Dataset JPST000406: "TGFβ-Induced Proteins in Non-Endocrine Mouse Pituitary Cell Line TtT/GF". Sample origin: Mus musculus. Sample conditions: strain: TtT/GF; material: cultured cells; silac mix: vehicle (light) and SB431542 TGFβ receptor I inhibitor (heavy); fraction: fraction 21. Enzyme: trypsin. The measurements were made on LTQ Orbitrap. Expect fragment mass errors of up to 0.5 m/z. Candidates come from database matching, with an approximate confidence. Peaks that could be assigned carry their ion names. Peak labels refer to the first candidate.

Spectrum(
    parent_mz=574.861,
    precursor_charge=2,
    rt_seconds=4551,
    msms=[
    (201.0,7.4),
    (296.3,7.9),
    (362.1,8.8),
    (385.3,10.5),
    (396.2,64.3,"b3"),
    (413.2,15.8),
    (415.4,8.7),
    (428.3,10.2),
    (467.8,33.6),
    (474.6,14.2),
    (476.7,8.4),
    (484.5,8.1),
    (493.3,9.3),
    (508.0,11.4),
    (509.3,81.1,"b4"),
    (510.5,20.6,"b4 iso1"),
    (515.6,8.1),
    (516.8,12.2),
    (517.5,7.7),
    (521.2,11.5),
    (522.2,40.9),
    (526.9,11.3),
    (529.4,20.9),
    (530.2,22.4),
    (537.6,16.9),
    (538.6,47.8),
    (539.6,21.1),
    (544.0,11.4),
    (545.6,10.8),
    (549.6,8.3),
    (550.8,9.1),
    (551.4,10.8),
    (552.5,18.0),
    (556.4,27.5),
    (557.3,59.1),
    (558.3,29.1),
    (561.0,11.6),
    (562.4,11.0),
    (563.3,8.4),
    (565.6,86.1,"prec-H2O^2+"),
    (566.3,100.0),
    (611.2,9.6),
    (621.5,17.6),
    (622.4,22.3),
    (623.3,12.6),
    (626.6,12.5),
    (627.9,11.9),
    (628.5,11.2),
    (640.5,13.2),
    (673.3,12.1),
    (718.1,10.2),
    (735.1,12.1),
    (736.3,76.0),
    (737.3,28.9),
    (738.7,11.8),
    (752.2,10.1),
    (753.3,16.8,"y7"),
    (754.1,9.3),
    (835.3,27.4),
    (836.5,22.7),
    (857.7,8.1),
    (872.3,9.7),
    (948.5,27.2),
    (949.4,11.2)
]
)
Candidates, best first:
1) R(+6.02)AR(+6.02)LGDAMLK(+6.02): 0.35
Precursor neutral mass: 1147.707 Da